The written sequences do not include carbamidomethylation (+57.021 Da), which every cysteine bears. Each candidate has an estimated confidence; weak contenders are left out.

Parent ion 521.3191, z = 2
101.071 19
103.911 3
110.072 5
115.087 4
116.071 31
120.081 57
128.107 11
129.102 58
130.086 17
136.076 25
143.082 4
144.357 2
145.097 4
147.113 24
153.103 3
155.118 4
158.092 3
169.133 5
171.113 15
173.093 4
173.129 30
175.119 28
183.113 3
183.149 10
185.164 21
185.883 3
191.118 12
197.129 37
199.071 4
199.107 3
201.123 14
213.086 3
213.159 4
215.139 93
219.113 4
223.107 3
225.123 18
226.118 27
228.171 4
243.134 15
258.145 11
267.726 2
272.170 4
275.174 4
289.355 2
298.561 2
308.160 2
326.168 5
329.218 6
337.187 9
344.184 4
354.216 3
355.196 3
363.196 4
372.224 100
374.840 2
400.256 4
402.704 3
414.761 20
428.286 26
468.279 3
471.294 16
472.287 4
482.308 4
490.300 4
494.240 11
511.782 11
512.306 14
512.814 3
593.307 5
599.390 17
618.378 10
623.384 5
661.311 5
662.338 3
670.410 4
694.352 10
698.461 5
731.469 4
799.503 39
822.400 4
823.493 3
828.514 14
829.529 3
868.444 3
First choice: [Acetyl]-TVTVKVPQK
Probability: 85%
Next best: something else (15%)
Elemental formula: C47H84N12O14
Calculated monoisotopic mass: 1040.6230 Da
Protein's organism: Homo sapiens
Fragment annotation: 101.071 -> immonium Q; 116.071 -> a1; 129.102 -> y1-18; 130.086 -> y1-17; 147.113 -> y1; 169.133 -> int. VP-28; 173.129 -> int. VT-28; 183.113 -> int. VT-18; 197.129 -> int. VP; 201.123 -> int. VT; 215.139 -> a2; 225.123 -> b2-18; 226.118 -> int. PQ; 228.171 -> int. VK; 243.134 -> b2; 258.145 -> y2-17; 275.174 -> y2; 326.168 -> b3-18; 329.218 -> int. TVK; 344.184 -> b3; 354.216 -> y3-18; 355.196 -> y3-17; 372.224 -> y3; 400.256 -> y7^2; 428.286 -> int. VTVK; 471.294 -> y4; 512.306 -> p-18^2; 512.814 -> p-17^2; 599.390 -> y5; 670.410 -> b6; 698.461 -> y6; 799.503 -> y7

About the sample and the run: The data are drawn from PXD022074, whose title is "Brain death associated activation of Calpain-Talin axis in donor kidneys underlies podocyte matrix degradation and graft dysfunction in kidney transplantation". This one is from Homo sapiens. Sample details: run type: fraction series; material: kidney cortex biopsy, pooled; fraction: gel slice 13. The protease here was trypsin. Mass spectrometer: Q Exactive HF.